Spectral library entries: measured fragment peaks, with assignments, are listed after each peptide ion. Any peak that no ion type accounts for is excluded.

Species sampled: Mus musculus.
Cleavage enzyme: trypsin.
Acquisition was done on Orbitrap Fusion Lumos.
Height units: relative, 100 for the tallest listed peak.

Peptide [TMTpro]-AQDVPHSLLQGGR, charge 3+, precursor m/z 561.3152
110.071 15 Imm-H
158.092 3 y1-NH3
169.133 11 VP-CO internal
175.119 7 y1
197.128 6 VP internal
201.123 2 SL internal
207.124 10 PH-CO internal
225.098 3 HS internal
235.118 21 PH internal
242.149 2 LQ internal
244.093 2 QD internal
289.161 5 y3
305.214 6 cleaved tag
322.151 3 PHS internal
376.251 14 b1
400.194 3 y4-NH3
417.221 8 y4
504.309 13 b2
530.304 12 y5
602.309 2 b3-NH3
619.336 100 b3
643.387 17 y6
690.408 8 a4
718.404 44 b4
730.419 58 y7
849.468 10 y8-H2O
867.478 38 y8
946.520 7 y9-H2O
952.516 4 b6
964.530 50 y9
1021.535 4 b7-H2O
1039.547 6 b7
1063.596 3 y10
1134.621 2 b8-H2O
1178.625 3 y11
Estimated confidence: almost certain

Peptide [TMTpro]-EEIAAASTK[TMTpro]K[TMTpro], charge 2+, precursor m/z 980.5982
305.214 62 cleaved tag
434.257 66 b1
451.320 56 y1
563.299 100 b2
676.382 60 b3
747.417 59 b4
818.456 54 b5
889.494 47 b6
972.093 68 prec-NH3++
1071.707 64 y4
Estimated confidence: almost certain

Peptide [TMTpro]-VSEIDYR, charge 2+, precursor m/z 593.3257
112.087 1 Imm-R-NH3
136.076 5 Imm-Y
158.092 4 y1-NH3
175.119 12 y1
305.214 5 cleaved tag
321.156 7 y2-NH3
338.182 100 y2
376.287 4 a1
404.283 10 b1
436.183 2 y3-NH3
445.193 1 SEID internal
453.209 1 y3
491.314 2 b2
566.293 3 y4
620.357 9 b3
705.446 1 a4
733.440 4 b4
782.368 2 y6
848.468 35 b5
Estimated confidence: almost certain

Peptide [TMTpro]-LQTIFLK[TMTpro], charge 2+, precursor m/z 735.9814
120.080 100 Imm-F
187.144 10 TI-CO internal
215.139 8 TI internal
305.214 68 cleaved tag
390.303 34 a1
418.298 75 b1
451.319 78 y1
546.357 40 b2
564.404 32 y2
619.408 7 a3
629.392 7 b3-H2O
647.404 48 b3
711.471 63 y3
732.493 13 a4
742.476 9 b4-H2O
760.488 50 b4
824.556 23 y4
907.557 45 b5
925.607 19 y5
1020.643 23 b6
1053.660 20 y6
Estimated confidence: almost certain

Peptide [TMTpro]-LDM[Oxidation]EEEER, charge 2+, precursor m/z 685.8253
158.092 12 y1-NH3
175.119 70 y1
286.151 6 y2-H2O
304.161 88 y2
305.214 30 cleaved tag
390.303 15 a1
418.298 28 b1
433.204 28 y3
505.330 24 a2
533.325 50 b2
562.245 29 y4
616.360 12 b3-CH4SO
673.278 16 y5-H2O
680.359 6 b3
691.289 14 y5
745.404 22 b4-CH4SO
774.325 100 y6-CH4SO
809.402 6 b4
838.322 9 y6
874.445 28 b5-CH4SO
889.352 19 y7-CH4SO
938.450 7 b5
1003.486 24 b6-CH4SO
1067.483 6 b6
Estimated confidence: almost certain